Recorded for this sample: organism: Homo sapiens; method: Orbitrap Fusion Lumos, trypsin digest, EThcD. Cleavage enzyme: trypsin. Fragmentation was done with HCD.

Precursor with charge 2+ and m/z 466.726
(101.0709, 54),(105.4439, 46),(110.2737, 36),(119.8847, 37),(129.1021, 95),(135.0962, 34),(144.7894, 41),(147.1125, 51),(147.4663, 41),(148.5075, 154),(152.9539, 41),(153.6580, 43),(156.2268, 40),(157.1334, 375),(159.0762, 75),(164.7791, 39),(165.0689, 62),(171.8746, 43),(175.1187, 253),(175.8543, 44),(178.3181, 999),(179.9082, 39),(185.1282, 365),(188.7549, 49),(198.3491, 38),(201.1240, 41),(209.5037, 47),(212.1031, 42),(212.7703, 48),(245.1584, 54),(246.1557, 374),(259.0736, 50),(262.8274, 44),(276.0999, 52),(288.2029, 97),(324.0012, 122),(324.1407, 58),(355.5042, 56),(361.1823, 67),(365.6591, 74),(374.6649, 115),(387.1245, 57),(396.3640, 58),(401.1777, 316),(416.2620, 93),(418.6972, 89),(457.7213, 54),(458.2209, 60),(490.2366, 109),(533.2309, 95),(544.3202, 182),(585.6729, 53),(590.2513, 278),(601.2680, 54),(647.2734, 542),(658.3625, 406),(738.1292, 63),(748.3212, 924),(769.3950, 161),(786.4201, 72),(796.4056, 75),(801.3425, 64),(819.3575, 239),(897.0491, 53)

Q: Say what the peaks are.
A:
175.12 y1 +R
246.16 y2 +A
361.18 y3 +D
533.23 y5 +GD
590.25 y6 +G
647.27 y7 +G
324.14 y7^2
748.32 y8 +T
374.66 y8^2
819.36 y9 +A
185.13 b2 +IA
365.66 y8-H2O^2
801.34 y9-H2O
401.18 y9-H2O^2
157.13 a2
457.72 p-H2O^2
159.08 int(TG)
458.22 p-H2O^2 iso1

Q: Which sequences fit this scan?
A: IATGGGDDAR [0.99]

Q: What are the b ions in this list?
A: b2.

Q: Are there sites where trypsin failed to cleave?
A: It has none.

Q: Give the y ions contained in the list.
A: y1, y2, y3, y5, y6, y7, y8 and y9.